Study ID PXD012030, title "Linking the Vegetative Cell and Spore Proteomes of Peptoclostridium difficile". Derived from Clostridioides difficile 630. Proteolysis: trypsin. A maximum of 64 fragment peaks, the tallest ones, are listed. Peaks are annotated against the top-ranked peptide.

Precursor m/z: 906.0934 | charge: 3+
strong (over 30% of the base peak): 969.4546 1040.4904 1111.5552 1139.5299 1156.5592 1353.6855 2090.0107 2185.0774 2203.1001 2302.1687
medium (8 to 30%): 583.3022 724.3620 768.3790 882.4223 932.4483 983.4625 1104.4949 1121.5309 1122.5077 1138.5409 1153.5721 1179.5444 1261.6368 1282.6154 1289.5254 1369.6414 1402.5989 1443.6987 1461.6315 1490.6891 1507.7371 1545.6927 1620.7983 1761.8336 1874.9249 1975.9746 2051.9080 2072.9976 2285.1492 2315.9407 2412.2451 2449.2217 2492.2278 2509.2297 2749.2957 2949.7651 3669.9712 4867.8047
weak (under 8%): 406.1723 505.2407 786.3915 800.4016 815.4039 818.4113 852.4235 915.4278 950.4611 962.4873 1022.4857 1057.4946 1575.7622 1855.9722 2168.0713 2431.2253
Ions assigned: y6 at 768.3790 | y7 at 882.4223 | y8 at 969.4546 | y9 at 1040.4904 | y10 at 1153.5721 | y11 at 1282.6154 | y12 at 1369.6414 | b8 at 950.4611 | y9-H2O at 1022.4857 | b7-H2O at 818.4113 | b8-H2O at 932.4483 | b14-H2O at 1545.6927
Best match: FTIETIMNPDNASEIASNYEDITK, probability 90%
Monoisotopic mass: 2715.2585 Da
Cleavages seen: 8 of 23
From protein: ABC-type transport system, oligopeptide-family extracellular solute-binding protein (oppA, Q18A51)
Position in protein: 117-140
Precursor neutral mass: 2715.258 Da
Residues whose order the peaks leave open: F1-N8, P9-A12, Y19-K24